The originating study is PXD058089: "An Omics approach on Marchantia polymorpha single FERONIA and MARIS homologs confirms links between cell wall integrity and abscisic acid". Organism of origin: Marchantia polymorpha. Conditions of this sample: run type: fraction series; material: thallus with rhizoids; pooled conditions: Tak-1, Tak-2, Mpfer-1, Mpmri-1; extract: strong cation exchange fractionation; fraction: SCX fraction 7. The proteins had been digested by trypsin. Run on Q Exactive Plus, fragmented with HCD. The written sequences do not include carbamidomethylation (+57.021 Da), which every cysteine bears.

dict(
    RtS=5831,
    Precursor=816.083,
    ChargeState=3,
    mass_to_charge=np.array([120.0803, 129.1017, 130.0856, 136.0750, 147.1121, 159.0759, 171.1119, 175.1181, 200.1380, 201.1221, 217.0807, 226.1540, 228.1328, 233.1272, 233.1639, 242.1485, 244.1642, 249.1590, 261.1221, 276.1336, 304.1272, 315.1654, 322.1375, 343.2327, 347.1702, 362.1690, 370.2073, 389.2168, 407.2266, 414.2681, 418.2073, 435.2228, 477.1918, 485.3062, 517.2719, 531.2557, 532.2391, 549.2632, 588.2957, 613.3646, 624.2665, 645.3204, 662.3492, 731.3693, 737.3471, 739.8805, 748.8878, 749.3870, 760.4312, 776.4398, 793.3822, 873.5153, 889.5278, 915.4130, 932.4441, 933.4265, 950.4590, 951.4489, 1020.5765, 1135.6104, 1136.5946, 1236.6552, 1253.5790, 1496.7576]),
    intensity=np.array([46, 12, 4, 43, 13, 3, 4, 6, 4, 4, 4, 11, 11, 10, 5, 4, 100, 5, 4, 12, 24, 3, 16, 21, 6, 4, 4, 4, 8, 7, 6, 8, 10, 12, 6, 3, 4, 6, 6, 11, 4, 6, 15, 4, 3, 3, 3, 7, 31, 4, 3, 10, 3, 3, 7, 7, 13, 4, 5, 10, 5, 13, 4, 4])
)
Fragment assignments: 147.11: y1 | 244.16: y2 | 343.23: y3 | 414.27: y4 | 485.31: y5 | 613.36: y6 | 760.43: y7 | 873.52: y8 | 1020.58: y9 | 1135.61: y10 | 1236.66: y11 | 1496.76: y13 | 748.89: y13++ | 159.08: b2 | 322.14: b3 | 435.22: b4 | 549.26: b5 | 662.35: b6 | 749.39: b7 | 950.46: b9 | 129.10: y1-H2O | 130.09: y1-NH3 | 226.15: y2-H2O | 739.88: y13-H2O++ | 304.13: b3-H2O | 531.26: b5-H2O | 532.24: b5-NH3 | 645.32: b6-NH3 | 731.37: b7-H2O | 932.44: b9-H2O | 933.43: b9-NH3 | 407.23: a4 | 171.11: internal-AV | 200.14: internal-IN-CO | 201.12: internal-LS | 217.08: internal-TD | 228.13: internal-IN | 233.13: internal-PY-CO | 242.15: internal-AAV | 261.12: internal-PY | 276.13: internal-FQ | 315.17: internal-NLS | 347.17: internal-FQA | 362.17: internal-PYT | 370.21: internal-QAAV | 389.22: internal-IFQ | 418.21: internal-FQAA | 624.27: internal-PYTDF | 737.35: internal-PYTDFI | 120.08: immonium F | 136.08: immonium Y
First choice: ASYINLSSNPYTDFIFQAAVPK, 99%
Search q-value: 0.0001 | Protein match: AP-1 complex subunit gamma (AXG93_684s1310, A0A176W8X5) | Location: 961-982 | Neutral mass: 2445.227 Da